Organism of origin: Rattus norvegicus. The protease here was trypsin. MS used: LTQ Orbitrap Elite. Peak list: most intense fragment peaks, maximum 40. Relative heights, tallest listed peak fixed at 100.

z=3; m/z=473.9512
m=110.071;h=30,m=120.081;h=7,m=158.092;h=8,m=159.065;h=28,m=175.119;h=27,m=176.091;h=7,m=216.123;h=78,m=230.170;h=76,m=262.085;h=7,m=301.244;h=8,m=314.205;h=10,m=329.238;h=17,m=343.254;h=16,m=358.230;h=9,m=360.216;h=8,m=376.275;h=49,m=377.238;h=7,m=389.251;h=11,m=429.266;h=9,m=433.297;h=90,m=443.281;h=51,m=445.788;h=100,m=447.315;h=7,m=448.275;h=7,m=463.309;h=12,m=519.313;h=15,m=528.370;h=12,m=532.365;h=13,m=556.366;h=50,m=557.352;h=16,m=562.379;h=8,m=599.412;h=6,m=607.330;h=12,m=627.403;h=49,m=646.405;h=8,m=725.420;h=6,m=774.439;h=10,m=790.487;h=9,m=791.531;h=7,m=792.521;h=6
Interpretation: [TMT6plex]-VNLAM[Oxidation]NVGK[TMT6plex]
Est. probability: 0.99
Mods: a TMT 6/10/11-plex tag on the N-terminus, oxidation on M5 and a TMT 6/10/11-plex tag on K9; Molecular formula: C56[13C]8H112N14[15N]2O17S; Theoretical neutral mass: 1418.8321 Da; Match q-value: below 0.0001; Measured neutral mass: 1418.832 Da; Residues whose order the peaks leave open: none
Peak labels: cleaved tag (230.17), a(1)+ (301.24), b(1)+ (329.24), y(1)+ (376.28), y(2)+ (433.30), b(2)+ (443.28), a(3)+ (528.37), y(3)+ (532.37), b(3)+ (556.37), b(4)+ (627.40), y(4)+ (646.41), b(5)+ (774.44)